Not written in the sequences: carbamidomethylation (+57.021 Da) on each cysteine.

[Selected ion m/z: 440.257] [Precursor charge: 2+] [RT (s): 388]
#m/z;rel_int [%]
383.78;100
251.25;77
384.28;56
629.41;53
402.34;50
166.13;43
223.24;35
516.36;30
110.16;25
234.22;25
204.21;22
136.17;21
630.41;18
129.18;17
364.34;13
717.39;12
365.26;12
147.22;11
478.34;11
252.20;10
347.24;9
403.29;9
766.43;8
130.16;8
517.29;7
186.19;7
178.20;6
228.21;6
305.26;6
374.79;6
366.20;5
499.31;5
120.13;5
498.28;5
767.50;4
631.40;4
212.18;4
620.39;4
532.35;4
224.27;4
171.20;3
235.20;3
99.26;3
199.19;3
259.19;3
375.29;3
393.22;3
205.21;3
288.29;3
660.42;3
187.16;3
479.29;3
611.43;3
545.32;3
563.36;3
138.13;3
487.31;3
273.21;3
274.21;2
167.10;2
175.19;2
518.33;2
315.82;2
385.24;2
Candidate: IHINPTGK, 0.99
Modifications: none
Formula: C39H66N12O11
Calculated mass: 878.4974 Da
Backbone bonds with an ion: 7 of 7
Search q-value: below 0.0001
Organism: Nitrosopumilus maritimus
Measured neutral mass: 878.499 Da
Order not fixed by the main ion series: none
Identified fragments:
imm H 110.16
y1-H2O 129.18
y1 147.22
y2-H2O 186.19
y2 204.21
a2 223.24
b2-NH3 234.22
b2 251.25
y3 305.26
b3-NH3 347.24
b3 364.34
y7²⁺ 383.78
y4 402.34
y4+i 403.29
b4 478.34
b4+i 479.29
y5-H2O 498.28
y5-NH3 499.31
y5 516.36
y5+i 517.29
y6-H2O 611.43
y6 629.41
y6+i 630.41
y7 766.43
y7+i 767.50

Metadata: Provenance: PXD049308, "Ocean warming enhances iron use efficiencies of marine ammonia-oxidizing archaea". The sample comes from Nitrosopumilus maritimus SCM1. Recorded for this sample: strain: SCM1; material: whole cells; medium: trace metal clean medium with 1 mM ammonia. Proteolysis was carried out with trypsin. Note that the instrument was Orbitrap Fusion. Expect fragment mass errors of up to 0.5 m/z.